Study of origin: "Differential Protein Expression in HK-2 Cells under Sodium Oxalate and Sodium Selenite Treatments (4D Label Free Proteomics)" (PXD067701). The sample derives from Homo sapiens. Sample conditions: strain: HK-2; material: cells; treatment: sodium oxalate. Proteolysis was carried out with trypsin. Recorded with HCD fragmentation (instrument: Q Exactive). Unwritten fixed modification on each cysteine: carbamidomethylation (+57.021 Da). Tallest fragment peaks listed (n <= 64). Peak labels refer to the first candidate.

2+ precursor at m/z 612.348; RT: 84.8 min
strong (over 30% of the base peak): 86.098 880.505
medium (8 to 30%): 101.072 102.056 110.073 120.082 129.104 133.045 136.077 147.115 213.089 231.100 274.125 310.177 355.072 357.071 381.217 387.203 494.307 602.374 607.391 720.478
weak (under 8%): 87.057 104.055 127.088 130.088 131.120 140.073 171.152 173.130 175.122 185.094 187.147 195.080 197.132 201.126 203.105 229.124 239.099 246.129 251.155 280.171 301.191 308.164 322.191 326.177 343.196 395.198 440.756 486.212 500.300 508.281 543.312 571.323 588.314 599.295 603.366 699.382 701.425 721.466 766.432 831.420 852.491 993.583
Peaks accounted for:
- imm L/I, 86.098
- y7, 880.505
- imm Y, 136.077
- y1, 147.115
- y6, 720.478
- y3, 381.217
- y5, 607.391
- b2-H2O, 213.089
- imm C(cam), 133.045
- y4, 494.307
- y2, 310.177
- internal IC, 274.125
- y1-H2O, 129.104
- a1, 102.056
- b2, 231.100
- internal IC-CO, 246.129
- a2, 203.105
- y1-NH3, 130.088
- y8, 993.583
- b3-H2O, 326.177
- b4-H2O, 486.212
- y7 2+, 440.756
- b5-H2O, 599.295
Proposed sequence: ETICLLLAYK [very high]
Calculated mass: 1222.6631 Da
Cleavages seen: 8 of 9